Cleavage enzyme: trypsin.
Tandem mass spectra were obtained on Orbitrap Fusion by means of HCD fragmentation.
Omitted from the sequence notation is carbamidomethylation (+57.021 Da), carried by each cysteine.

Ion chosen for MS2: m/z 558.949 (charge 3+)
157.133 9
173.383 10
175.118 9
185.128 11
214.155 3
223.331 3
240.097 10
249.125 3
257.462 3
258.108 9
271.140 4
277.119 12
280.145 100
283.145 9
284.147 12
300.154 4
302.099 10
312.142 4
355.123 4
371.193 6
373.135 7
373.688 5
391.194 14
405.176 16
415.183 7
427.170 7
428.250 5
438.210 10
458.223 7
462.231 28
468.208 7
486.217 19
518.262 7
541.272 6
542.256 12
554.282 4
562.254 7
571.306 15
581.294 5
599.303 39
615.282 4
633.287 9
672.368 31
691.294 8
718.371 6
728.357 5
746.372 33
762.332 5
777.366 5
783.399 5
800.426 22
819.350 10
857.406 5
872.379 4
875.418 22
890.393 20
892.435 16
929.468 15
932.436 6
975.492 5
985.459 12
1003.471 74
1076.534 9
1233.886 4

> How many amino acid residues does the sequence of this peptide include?
15 amino acid residues.

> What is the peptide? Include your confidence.
IAN[Deamidated]GEIFEQIPASER, 0.98

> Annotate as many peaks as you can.
- 175.118: y1
- 391.194: y3
- 462.231: y4
- 280.145: y5++
- 672.368: y6
- 800.426: y7
- 929.468: y8
- 1076.534: y9
- 185.128: b2
- 300.154: b3
- 486.217: b5
- 599.303: b6
- 746.372: b7
- 875.418: b8
- 1003.471: b9
- 541.272: y5-H2O
- 542.256: y5-NH3
- 271.140: y5-H2O++
- 783.399: y7-NH3
- 468.208: b5-H2O
- 581.294: b6-H2O
- 728.357: b7-H2O
- 857.406: b8-H2O
- 985.459: b9-H2O
- 157.133: a2
- 458.223: a5
- 571.306: a6
- 240.097: internal-EQ-H2O
- 249.125: internal-FE-CO
- 258.108: internal-EQ
- 277.119: internal-FE
- 302.099: internal-N[Deamidated]GE
- 371.193: internal-EQI
- 373.135: internal-AN[Deamidated]GE
- 405.176: internal-FEQ
- 415.183: internal-N[Deamidated]GEI
- 518.262: internal-IFEQ

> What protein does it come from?
Lipoprotein LprG (FEAC_11590, A0A0D8FUR9), residues 113 to 127.

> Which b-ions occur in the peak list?
b2, b3, b5, b6, b7, b8 and b9.